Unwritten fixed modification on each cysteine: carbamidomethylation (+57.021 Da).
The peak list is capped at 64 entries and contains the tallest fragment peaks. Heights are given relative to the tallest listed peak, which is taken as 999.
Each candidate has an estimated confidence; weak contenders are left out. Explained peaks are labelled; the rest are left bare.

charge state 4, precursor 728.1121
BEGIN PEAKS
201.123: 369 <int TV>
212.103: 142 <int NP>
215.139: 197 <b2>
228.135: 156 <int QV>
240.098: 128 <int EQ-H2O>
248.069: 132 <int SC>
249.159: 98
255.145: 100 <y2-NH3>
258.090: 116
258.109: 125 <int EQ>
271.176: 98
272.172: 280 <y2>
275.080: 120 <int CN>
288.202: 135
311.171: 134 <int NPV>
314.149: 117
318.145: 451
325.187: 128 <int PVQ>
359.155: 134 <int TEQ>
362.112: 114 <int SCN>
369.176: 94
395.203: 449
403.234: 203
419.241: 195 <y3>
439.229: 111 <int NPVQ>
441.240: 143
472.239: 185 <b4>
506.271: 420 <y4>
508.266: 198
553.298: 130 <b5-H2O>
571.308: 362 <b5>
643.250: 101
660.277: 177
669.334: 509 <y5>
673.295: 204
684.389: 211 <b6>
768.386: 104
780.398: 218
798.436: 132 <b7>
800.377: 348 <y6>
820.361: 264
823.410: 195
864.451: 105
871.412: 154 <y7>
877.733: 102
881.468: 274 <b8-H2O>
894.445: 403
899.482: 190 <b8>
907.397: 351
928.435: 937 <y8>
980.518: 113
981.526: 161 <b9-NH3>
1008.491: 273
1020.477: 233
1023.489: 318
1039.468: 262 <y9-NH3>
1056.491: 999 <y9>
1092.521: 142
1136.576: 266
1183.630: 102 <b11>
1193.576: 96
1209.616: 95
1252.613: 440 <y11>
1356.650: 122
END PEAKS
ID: LTEQVLNTVQGISCNPVQGAMYSFPR
Confidence in the match: 0.99
Could also be: none
Modifications: only the fixed ones; Calculated mass: 2908.4211 Da; Share of listed intensity explained: 58%; Cleavages seen: 16 of 25; From protein: alanine transaminase (gpt, A0A8C4HGV0); Species: Dicentrarchus labrax; Observed mass: 2908.419 Da; Order not fixed by the main ion series: L1-T2, E3-Q4, V9-G11, I12-N15, P16-V17, P25-R26

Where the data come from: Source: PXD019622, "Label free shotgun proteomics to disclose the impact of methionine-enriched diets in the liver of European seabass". Organism: Dicentrarchus labrax. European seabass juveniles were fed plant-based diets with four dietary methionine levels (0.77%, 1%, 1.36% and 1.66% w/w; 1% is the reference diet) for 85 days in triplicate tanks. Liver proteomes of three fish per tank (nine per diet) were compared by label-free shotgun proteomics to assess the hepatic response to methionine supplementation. Proteolysis: trypsin. Spectra were acquired on Q Exactive.